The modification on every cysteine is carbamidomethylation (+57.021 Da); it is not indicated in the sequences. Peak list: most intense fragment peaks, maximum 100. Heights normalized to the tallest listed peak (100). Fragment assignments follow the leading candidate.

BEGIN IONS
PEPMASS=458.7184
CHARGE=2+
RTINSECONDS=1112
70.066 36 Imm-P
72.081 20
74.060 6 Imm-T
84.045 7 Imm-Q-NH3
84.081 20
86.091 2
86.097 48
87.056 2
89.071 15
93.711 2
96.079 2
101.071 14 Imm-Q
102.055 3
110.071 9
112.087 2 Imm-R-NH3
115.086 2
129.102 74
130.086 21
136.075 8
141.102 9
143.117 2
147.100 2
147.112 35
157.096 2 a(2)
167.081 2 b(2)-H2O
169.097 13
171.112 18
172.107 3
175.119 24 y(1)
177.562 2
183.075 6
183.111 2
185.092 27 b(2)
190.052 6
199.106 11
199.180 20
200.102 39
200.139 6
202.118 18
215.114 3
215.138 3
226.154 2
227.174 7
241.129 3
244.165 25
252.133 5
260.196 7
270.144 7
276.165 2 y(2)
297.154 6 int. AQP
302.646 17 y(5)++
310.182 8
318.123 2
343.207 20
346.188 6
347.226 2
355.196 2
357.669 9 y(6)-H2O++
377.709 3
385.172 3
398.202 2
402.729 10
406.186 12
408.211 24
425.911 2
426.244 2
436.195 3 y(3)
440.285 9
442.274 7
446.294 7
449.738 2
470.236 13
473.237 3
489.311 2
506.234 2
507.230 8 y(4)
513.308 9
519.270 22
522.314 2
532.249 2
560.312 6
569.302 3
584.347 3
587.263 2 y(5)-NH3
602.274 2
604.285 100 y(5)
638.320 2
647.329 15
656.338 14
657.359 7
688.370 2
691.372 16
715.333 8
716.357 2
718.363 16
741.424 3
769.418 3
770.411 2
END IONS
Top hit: (+42.01)-AAQPACTR [0.99]
Chemical formula: C36H61N13O13S
Error: -1.1 ppm
Observed mass: 915.422 Da
Order not fixed by the main ion series: A1-A2

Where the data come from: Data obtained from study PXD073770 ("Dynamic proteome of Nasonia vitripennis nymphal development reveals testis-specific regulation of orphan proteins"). Derived from Nasonia vitripennis. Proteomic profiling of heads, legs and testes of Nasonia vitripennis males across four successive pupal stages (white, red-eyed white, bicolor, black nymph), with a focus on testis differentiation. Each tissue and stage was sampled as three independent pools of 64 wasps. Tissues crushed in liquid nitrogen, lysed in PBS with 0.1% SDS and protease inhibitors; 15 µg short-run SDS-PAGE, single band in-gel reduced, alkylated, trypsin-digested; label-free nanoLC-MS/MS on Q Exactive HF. The protease here was trypsin. The data come from Q Exactive HF.